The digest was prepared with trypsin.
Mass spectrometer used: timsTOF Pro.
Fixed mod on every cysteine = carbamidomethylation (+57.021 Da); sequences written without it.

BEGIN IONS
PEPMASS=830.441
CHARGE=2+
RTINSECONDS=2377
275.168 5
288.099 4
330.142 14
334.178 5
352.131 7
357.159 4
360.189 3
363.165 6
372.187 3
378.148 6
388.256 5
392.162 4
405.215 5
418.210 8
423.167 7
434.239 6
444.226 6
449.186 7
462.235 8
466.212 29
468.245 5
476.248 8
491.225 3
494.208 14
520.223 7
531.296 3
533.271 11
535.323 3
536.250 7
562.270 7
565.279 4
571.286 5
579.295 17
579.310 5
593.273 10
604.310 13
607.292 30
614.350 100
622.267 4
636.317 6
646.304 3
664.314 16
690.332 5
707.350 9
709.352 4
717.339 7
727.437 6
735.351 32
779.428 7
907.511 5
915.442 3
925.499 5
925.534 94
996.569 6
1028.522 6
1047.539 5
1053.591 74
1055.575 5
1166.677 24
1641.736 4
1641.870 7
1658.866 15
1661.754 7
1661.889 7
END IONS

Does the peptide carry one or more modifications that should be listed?
No, nothing to report.

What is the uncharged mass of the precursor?
M = (m/z − 1.00728) × 2 = 1658.867 Da.

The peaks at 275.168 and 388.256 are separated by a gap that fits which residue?
For a gap of 113.088, the match is leucine or isoleucine (L/I), with residue mass 113.084.

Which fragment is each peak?
614.350 = y5, 925.534 = y8, 1053.591 = y10, 735.351 = b8, 607.292 = b6, 466.212 = a5, 1166.677 = y11, 579.295 = a6, 664.314 = b7, 494.208 = b5, 707.350 = a8, 423.167 = internal-AMGY, 717.339 = b8-H2O, 352.131 = internal-MGY, 636.317 = a7, 727.437 = y6, 996.569 = y9, 1028.522 = b11-H2O, 275.168 = y2, 334.178 = internal-GYL, 388.256 = y3, 405.215 = internal-YLGA, 468.245 = internal-PELQ, 907.511 = y8-H2O, 646.304 = b7-H2O, 915.442 = b10-H2O

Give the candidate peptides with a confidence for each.
AAMGYLGAPTIPELQK
Match confidence: 99%

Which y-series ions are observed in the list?
y2, y3, y5, y6, y8, y9, y10 and y11.